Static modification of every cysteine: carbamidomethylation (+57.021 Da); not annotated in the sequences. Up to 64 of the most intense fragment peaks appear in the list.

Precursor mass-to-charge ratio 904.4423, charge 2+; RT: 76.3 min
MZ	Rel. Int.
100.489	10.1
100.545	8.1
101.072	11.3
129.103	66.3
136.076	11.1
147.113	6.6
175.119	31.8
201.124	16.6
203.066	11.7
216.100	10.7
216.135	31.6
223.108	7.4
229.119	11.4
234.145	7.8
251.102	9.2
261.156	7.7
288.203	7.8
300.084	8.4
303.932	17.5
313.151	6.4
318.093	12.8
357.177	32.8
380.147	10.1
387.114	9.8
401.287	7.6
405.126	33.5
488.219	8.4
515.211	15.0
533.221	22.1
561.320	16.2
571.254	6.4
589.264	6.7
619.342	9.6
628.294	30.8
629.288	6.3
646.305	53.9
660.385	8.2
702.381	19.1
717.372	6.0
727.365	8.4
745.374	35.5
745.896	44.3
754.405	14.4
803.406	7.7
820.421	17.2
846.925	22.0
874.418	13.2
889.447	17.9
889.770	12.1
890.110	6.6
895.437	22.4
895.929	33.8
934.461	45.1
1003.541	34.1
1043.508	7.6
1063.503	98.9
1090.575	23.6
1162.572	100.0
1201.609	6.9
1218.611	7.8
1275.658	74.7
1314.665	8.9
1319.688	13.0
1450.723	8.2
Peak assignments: 175.119 y1; 201.124 internal VE-CO; 203.066 b2; 216.135 internal SK; 229.119 internal VE; 288.203 y2; 300.084 b3-H2O; 318.093 b3; 387.114 b4-H2O; 401.287 y3; 405.126 b4; 515.211 b5-H2O; 533.221 b5; 561.320 y4; 628.294 b6-H2O; 646.305 b6; 660.385 y5; 702.381 y11++; 727.365 b7-H2O; 745.374 b7; 745.896 y12++; 803.406 y13++; 820.421 y6; 846.925 y14++; 874.418 b8; 895.437 prec-H2O++; 895.929 prec-NH3++; 934.461 y7; 1063.503 y8; 1162.572 y9; 1275.658 y10
Best candidate: DSDSKLVENCVCLLR [confident]
Mods: only the fixed ones; Elemental formula: C73H126N22O27S2; Monoisotopic mass: 1806.8604 Da; Matched intensity: 67%; Observed mass: 1806.870 Da; Stretches of unproven order: none

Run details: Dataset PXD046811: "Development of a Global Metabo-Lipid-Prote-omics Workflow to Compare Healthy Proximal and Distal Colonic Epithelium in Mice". The analysed material came from Mus musculus. Sample conditions: genotype: wild type; health: healthy. enzyme=trypsin. The fragmentation method was HCD, and the measurements were made on Q Exactive HF-X.